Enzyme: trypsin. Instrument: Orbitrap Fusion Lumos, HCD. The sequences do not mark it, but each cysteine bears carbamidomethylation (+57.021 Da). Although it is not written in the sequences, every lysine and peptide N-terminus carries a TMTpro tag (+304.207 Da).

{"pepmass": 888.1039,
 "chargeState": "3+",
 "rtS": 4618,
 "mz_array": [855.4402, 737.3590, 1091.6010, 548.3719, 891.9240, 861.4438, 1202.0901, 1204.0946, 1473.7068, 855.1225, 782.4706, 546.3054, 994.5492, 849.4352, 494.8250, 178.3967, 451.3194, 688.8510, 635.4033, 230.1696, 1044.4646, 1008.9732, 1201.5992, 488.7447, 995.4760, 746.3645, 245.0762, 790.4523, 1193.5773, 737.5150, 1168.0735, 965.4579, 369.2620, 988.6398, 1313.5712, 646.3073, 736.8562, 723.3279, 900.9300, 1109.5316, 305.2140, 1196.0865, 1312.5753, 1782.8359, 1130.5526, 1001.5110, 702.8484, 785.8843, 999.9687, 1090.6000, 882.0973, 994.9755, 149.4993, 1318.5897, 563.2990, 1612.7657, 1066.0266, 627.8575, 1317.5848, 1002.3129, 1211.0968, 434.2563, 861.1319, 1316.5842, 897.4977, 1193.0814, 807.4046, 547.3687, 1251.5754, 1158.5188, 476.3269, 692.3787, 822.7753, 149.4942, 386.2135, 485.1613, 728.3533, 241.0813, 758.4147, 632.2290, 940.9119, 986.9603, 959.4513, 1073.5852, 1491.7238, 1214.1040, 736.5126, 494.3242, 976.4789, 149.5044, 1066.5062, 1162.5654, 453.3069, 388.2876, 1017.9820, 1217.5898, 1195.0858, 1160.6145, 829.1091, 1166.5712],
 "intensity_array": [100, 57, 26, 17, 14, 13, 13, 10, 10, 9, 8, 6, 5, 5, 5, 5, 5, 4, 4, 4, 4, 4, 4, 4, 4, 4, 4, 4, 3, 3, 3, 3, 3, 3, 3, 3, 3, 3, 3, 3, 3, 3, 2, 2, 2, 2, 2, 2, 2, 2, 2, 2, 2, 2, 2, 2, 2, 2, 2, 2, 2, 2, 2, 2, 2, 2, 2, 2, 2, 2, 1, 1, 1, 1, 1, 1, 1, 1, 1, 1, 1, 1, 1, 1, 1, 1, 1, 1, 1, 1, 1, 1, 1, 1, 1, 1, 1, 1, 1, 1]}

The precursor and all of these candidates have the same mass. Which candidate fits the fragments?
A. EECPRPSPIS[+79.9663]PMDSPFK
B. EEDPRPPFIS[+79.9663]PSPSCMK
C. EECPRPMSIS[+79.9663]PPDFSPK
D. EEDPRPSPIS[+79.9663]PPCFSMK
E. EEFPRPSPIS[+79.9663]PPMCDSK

(C)
Matched b and y ions: 9 for A, 3 for B, 16 for C, 5 for D and 3 for E.

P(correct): 0.99
Peak annotations: 305.2140 = intact tag, 434.2563 = b_1, 451.3194 = y_1, 488.7447 = b_5²⁺, 546.3054 = y_7²⁺, 548.3719 = y_2, 563.2990 = b_2, 635.4033 = y_3, 646.3073 = b_8²⁺, 702.8484 = b_9²⁺, 723.3279 = b_3, 737.3590 = b_10-H3PO4²⁺, 782.4706 = y_4, 785.8843 = b_11-H3PO4²⁺, 855.4402 = precursor-H3PO4³⁺, 882.0973 = precursor-H2O³⁺, 891.9240 = b_13-H3PO4²⁺, 897.4977 = y_5, 940.9119 = b_13²⁺, 959.4513 = b_5-NH3, 965.4579 = b_14-H3PO4²⁺, 976.4789 = b_5, 994.5492 = y_6, 1001.5110 = y_15-H3PO4²⁺, 1008.9732 = b_15-H3PO4²⁺, 1066.0266 = y_16-H3PO4²⁺, 1073.5852 = y_7-H2O, 1091.6010 = y_7, 1160.6145 = y_8-H3PO4, 1473.7068 = b_10-H3PO4, 1782.8359 = b_13-H3PO4